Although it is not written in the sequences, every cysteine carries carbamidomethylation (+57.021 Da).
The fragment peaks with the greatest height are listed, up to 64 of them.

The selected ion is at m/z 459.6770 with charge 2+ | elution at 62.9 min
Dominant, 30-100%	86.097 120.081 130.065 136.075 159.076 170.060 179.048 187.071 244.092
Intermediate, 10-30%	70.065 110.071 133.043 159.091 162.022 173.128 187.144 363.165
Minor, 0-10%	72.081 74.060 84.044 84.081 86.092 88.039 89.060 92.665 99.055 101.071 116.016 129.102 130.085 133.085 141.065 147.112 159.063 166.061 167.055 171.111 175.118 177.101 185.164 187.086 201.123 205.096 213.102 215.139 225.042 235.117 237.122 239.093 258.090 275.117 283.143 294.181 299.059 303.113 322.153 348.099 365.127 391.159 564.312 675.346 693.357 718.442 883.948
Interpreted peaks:
179.05,y1
365.13,y2
187.07,b2
244.09,b3
391.16,b4
88.04,a1
159.08,a2
363.17,a4
120.08,imm F
133.04,imm C(cam)
136.08,imm Y
159.09,imm W
Best hit: DAGFYWC, probability 95%
Molecular formula: C43H51N9O12S
Mass error: +1.8 ppm
Matched intensity: 39%
Backbone bonds with an ion: 5 of 6
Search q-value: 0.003
Source protein: Polymeric immunoglobulin receptor (PIGR, P01833)
Location: 435-441
Protein's organism: Homo sapiens
Stretches of unproven order: D1-A2

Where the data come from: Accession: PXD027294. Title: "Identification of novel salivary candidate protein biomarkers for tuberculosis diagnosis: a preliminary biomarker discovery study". organism=Homo sapiens. Salivary proteins methanol/chloroform precipitated, FASP trypsin digestion, C18 desalting; nanoLC C18 (60 min 6-40% acetonitrile gradient) on Q Exactive Orbitrap, top-10 data-dependent acquisition, positive mode. Recorded for this sample: material: saliva. Digestion protease: trypsin. Acquisition: HCD on Q Exactive.